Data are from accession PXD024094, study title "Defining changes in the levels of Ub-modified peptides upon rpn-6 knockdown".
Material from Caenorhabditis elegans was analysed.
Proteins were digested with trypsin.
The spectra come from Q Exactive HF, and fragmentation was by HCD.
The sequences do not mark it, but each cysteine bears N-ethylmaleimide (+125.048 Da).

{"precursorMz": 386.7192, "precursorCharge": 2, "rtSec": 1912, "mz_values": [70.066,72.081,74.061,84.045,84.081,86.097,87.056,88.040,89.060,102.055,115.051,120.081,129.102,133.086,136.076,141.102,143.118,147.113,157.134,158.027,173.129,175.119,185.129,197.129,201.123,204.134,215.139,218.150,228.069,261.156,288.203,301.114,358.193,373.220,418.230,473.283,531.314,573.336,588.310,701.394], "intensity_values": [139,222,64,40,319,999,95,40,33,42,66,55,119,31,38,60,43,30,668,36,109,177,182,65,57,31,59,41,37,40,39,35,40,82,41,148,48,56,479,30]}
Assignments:
- 86.097: L/I immonium
- 87.056: N immonium
- 88.040: D immonium
- 157.134: a2
- 175.119: y1
- 185.129: b2
- 288.203: y2
- 301.114: int. DNA
- 473.283: y4
- 588.310: y5
- 701.394: y6
Putative IDs:
* ALDNAIR [fairly confident, 95%]
Monoisotopic mass: 771.4239 Da | Share of listed intensity explained: 59% | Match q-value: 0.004 | Measured neutral mass: 771.424 Da | Order taken from the database: N4-A5